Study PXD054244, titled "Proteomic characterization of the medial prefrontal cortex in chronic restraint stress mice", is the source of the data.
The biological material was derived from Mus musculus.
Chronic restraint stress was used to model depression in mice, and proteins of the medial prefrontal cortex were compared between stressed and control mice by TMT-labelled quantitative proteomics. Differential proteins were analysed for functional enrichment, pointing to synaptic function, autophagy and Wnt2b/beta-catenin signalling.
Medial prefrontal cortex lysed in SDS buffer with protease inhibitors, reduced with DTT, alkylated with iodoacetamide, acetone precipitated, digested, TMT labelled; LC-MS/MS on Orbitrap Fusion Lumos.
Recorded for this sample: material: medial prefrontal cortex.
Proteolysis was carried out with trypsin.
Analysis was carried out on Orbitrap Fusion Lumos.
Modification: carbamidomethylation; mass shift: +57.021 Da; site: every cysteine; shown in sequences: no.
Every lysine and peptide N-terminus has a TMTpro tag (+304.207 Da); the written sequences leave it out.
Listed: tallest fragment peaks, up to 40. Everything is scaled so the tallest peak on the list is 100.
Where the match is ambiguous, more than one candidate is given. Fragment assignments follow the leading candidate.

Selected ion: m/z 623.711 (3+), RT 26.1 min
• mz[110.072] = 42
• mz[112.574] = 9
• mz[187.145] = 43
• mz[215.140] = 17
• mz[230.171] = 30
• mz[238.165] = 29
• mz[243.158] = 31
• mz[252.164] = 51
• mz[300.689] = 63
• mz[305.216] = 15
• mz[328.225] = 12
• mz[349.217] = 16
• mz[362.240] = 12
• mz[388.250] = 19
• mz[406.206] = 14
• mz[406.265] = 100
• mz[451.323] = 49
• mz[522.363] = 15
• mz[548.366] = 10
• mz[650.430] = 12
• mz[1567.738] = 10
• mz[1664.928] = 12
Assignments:
  451.323 y1+
  522.363 y2+
  406.265 b1+
  305.216 whole tag
Leading candidate: TPPPPPQTVQAK (0.90)
Formula: C73[13C]14H143N17[15N]4O23
Calculated mass: 1868.1017 Da
Share of listed intensity explained: 29%
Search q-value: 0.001
Taxon: Mus musculus
Observed mass: 1868.111 Da
Order taken from the database: P2-Q10